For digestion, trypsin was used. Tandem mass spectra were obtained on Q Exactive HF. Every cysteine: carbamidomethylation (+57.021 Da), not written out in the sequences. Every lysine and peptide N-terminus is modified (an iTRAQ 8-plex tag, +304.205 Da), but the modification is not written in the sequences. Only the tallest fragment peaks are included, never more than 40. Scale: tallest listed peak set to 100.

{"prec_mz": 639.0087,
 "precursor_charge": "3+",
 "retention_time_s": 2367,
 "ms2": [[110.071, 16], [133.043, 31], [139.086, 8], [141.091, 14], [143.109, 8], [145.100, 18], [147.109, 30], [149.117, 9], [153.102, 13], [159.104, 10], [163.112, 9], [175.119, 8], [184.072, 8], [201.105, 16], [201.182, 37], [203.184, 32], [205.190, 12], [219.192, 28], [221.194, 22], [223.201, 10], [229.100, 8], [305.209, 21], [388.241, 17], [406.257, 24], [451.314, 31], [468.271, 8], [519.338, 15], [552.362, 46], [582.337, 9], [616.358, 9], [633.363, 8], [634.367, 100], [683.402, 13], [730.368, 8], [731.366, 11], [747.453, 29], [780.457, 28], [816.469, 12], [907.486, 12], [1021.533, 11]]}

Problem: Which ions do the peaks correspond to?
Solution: 634.37 b3; 552.36 y2; 451.31 y1; 133.04 C(cam) immonium; 747.45 b4; 780.46 y4; 406.26 b1; 305.21 intact tag; 201.11 int(PM-CO); 519.34 b2; 683.40 y3; 907.49 b5; 1021.53 b6; 616.36 b3-H2O; 229.10 int(PM)

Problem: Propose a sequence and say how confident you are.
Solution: TIDLCNNPMTK - firm

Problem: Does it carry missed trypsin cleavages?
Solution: None.